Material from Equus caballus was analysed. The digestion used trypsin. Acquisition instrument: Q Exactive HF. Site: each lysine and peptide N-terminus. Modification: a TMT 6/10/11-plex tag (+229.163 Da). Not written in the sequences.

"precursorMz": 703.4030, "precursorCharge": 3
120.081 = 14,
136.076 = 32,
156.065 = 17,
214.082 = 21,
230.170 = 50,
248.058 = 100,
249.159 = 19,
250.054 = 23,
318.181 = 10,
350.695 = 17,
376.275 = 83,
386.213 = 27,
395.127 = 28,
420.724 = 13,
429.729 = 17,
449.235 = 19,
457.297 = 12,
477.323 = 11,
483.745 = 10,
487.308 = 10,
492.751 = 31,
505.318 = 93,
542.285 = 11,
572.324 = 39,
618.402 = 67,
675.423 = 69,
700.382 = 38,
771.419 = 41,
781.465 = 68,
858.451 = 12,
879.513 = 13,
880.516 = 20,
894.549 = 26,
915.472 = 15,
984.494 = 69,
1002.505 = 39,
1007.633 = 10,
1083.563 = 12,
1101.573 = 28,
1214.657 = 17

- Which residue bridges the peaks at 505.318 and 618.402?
  Gap of 113.084 observed, consistent with residue mass 113.084 for leucine or isoleucine (L/I).

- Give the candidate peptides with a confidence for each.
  {"NLDQASGSVLLYLEK": "very strong"}

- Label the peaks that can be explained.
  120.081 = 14 unassigned,
136.076 = 32 imm(Y),
156.065 = 17 unassigned,
214.082 = 21 unassigned,
230.170 = 50 whole tag,
248.058 = 100 unassigned,
249.159 = 19 unassigned,
250.054 = 23 unassigned,
318.181 = 10 unassigned,
350.695 = 17 unassigned,
376.275 = 83 y1,
386.213 = 27 unassigned,
395.127 = 28 unassigned,
420.724 = 13 unassigned,
429.729 = 17 unassigned,
449.235 = 19 unassigned,
457.297 = 12 b2,
477.323 = 11 unassigned,
483.745 = 10 unassigned,
487.308 = 10 y2-H2O,
492.751 = 31 unassigned,
505.318 = 93 y2,
542.285 = 11 unassigned,
572.324 = 39 b3,
618.402 = 67 y3,
675.423 = 69 unassigned,
700.382 = 38 b4,
771.419 = 41 b5,
781.465 = 68 y4,
858.451 = 12 b6,
879.513 = 13 unassigned,
880.516 = 20 unassigned,
894.549 = 26 y5,
915.472 = 15 b7,
984.494 = 69 b8-H2O,
1002.505 = 39 b8,
1007.633 = 10 y6,
1083.563 = 12 b9-H2O,
1101.573 = 28 b9,
1214.657 = 17 b10

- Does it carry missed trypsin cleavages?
  No.

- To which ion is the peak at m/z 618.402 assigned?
  m/z 618.402: y3, the last 3 residues (LEK), charge 1+.

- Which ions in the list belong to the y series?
  y1, y2, y3, y4, y5 and y6.

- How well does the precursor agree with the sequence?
  m/z calculated: 703.4050. Resulting error: -2.8 ppm.